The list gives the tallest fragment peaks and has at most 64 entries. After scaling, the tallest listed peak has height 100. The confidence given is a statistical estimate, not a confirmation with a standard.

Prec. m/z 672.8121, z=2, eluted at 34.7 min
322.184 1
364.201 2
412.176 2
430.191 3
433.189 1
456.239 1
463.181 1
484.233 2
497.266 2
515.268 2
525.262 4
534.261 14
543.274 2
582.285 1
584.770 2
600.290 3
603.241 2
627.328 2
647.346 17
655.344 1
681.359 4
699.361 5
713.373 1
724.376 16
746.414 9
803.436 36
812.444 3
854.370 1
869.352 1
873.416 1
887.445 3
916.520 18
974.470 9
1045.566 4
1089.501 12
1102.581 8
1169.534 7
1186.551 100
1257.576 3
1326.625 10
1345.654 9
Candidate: SAPDSYPFFWK (prob. 0.99)
Calculated mass: 1343.6186 Da; Mass error: -6.7 ppm; Intensity explained: 48%; Backbone bonds with an ion: 7 of 10; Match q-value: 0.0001; Species: Periconia digitata; Residues the ladder does not order: F8-K11
Ion assignments: 463.181 = internal PDSY, 584.770 = y9-H2O++, 603.241 = b6-H2O, 627.328 = y4, 724.376 = y5, 887.445 = y6, 974.470 = y7, 1089.501 = y8, 1169.534 = y9-NH3, 1186.551 = y9, 1257.576 = y10
Apparently also in the isolation window: GSVGELGVLPDFR/2 at m/z 673.35, with 322.184 = y2, 430.191 = b5, 534.261 = y4, 543.274 = b6, 647.346 = y5, 699.361 = b8, 746.414 = y6, 803.436 = y7, 812.444 = b9, 916.520 = y8, 1045.566 = y9, 1102.581 = y10

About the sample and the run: Species sampled: Periconia digitata. Conditions of this sample: strain: Y3 (CNCM I-4278); material: mycelium. Peptides were produced with trypsin as the protease. Instrument: timsTOF Pro.